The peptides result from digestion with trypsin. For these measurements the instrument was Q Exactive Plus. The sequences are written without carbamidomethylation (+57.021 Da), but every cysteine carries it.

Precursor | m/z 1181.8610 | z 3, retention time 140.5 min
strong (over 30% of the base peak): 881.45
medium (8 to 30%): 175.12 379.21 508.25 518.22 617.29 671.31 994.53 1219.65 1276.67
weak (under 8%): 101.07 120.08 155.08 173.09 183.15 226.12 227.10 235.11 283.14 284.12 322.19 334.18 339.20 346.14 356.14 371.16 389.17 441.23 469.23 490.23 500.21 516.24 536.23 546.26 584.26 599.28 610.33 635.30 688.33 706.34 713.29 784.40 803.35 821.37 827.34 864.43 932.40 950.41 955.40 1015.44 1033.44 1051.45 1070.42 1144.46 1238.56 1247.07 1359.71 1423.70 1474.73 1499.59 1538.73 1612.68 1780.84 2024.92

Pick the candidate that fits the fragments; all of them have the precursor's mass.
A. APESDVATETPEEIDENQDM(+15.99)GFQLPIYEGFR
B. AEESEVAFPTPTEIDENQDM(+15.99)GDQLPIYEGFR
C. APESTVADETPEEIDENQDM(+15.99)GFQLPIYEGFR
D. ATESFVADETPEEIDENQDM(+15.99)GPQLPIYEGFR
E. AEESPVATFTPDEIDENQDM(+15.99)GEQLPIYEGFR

D (ATESFVADETPEEIDENQDM(+15.99)GPQLPIYEGFR). Matching the b and y ions to the spectrum gives 9 for A, 9 for B, 9 for C, 25 for D and 9 for E.

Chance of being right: 99%
Peak labels:
y1: 175.12
y2: 322.19
y3: 379.21
y4: 508.25
y5: 671.31
y6: 784.40
y7: 881.45
y7++: 441.23
y8: 994.53
y10: 1219.65
y10++: 610.33
y11: 1276.67
y12: 1423.70
y13: 1538.73
y15: 1780.84
y17: 2024.92
y21++: 1247.07
b2: 173.09
b4: 389.17
b5: 536.23
b6: 635.30
b7: 706.34
b8: 821.37
b9: 950.41
b10: 1051.45
y12-CH4SO: 1359.71
y13-CH4SO: 1474.73
y21-NH3++: 1238.56
b2-H2O: 155.08
b3-H2O: 284.12
b4-H2O: 371.16
b5-H2O: 518.22
b6-H2O: 617.29
b7-H2O: 688.33
b8-H2O: 803.35
b9-H2O: 932.40
b10-H2O: 1033.44
internal PQ: 226.12
internal PE: 227.10
internal SF: 235.11
internal GPQ: 283.14
internal SFV: 334.18
internal PQL: 339.20
internal PEE: 356.14
internal PEEI: 469.23
internal PEEID: 584.26
internal PEEIDE: 713.29
Q immonium: 101.07
F immonium: 120.08